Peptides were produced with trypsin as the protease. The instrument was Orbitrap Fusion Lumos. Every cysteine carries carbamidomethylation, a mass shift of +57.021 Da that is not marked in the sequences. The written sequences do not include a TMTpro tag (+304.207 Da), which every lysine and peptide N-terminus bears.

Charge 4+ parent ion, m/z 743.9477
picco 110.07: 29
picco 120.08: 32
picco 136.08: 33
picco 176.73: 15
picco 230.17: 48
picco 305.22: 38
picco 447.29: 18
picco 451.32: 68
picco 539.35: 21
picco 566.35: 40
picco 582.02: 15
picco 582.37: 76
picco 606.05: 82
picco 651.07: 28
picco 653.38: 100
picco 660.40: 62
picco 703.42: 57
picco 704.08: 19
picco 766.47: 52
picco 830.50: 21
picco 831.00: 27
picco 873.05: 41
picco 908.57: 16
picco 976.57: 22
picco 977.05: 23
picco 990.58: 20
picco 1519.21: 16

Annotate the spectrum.
451.32 is y1, 566.35 is y2, 653.38 is y3, 766.47 is y4, 539.35 is b6(3+), 873.05 is b7(2+), 582.37 is b7(3+), 908.57 is b8(2+), 606.05 is b8(3+), 660.40 is b9(3+), 703.42 is b10(3+), 976.57 is y6-18, 120.08 is immonium F, 136.08 is immonium Y, 305.22 is cleaved tag

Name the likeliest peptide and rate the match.
KFKEVAEAYEVLSDK, firm